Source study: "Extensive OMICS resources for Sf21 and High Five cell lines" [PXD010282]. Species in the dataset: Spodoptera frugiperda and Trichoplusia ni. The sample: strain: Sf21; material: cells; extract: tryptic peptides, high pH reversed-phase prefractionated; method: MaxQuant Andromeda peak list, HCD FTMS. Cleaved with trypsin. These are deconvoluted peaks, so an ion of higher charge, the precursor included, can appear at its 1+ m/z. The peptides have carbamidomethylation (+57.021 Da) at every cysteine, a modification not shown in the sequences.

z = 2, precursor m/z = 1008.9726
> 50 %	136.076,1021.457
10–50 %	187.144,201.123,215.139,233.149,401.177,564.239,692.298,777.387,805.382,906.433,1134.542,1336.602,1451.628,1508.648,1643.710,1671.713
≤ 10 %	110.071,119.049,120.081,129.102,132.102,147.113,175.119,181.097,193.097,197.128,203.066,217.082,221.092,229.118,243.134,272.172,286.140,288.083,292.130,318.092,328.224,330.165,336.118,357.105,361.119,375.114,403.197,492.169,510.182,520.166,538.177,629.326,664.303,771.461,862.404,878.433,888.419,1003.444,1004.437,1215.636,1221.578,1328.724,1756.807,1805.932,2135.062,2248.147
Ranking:
1. REDYQLTDISDDGYLTL	99%
Modifications: none
Chemical formula: C87H133N21O34
Calculated monoisotopic mass: 2015.9324 Da
Precursor mass error: -0.9 ppm
Cleavages seen: 14 of 16
Precursor neutral mass: 2015.931 Da
Cleavage: one end was not made by the enzyme
Residues whose order the peaks leave open: R1-D3
Fragment ions: {"b8": 1021.457, "imm. Y": 136.076, "b13": 1508.648, "y2": 233.149, "b9": 1134.542, "y2-H2O": 215.139, "b6": 805.382, "b5": 692.298, "b3": 401.177, "a14": 1643.710, "b11": 1336.602, "b7": 906.433, "b12": 1451.628, "b14": 1671.713, "a6": 777.387, "int IS": 201.123, "b4": 564.239, "int SDDG": 375.114, "y3-H2O": 328.224, "int DI": 229.118, "b10": 1221.578, "int DGY": 336.118, "y1": 132.102, "int YQ": 292.130, "b7-H2O": 888.419, "int GY-CO": 193.097, "int SD": 203.066, "int DDG": 288.083, "int SDD": 318.092, "b8-NH3": 1004.437, "a7": 878.433, "a5": 664.303, "int GY": 221.092, "int TD": 217.082, "int LTD": 330.165, "b8-H2O": 1003.444}